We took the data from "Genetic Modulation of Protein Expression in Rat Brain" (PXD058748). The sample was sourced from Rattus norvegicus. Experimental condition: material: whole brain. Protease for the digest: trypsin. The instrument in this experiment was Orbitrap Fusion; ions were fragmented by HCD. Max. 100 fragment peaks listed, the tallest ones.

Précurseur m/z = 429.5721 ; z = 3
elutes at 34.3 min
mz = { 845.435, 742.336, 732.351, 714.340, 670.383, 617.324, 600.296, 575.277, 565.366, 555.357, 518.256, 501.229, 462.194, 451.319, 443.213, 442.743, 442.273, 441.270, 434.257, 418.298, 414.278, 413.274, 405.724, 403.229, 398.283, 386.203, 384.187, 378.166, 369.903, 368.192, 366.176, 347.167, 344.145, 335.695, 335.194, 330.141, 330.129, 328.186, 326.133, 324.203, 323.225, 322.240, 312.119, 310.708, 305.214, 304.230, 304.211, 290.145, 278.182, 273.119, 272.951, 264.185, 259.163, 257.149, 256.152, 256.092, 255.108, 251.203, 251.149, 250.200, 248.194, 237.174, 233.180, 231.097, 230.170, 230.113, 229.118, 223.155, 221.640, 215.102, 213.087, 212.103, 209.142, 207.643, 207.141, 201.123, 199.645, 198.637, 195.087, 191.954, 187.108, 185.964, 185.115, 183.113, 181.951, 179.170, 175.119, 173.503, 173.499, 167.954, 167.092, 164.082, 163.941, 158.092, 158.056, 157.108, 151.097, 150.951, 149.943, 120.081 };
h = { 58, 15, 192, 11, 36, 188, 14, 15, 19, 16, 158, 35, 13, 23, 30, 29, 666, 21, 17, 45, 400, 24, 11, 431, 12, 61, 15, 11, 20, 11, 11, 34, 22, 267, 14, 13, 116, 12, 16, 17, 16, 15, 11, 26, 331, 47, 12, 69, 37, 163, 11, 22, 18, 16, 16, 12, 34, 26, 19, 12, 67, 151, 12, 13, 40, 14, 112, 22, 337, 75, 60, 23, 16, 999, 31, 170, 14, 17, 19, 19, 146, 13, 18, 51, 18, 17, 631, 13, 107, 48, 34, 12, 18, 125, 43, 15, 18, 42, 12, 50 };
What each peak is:
  175.12 y1
  290.15 y2
  403.23 y3
  518.26 y4
  617.32 y5
  732.35 y6
  845.44 y7
  442.27 b1
  221.64 b1(2+)
  555.36 b2
  278.18 b2(2+)
  670.38 b3
  335.70 b3(2+)
  442.74 b5(2+)
  157.11 y1-18
  158.09 y1-17
  273.12 y2-17
  386.20 y3-17
  501.23 y4-17
  600.30 y5-17
  714.34 y6-18
  414.28 a1
  187.11 DV-28 internal
  201.12 LD-28 internal
  215.10 DV internal
  229.12 LD internal
  328.19 LDV internal
  330.13 DVD internal
  344.15 DLD internal
  443.21 LDVD internal
  305.21 whole tag
Plausible peptides: {"(tmtpro)-HLDVDLDR": "99%"}
PTMs: a TMTpro tag on the N-terminus; Precursor mass error: -0.5 ppm; Bond coverage: 7 of 7; Protein's organism: Rattus norvegicus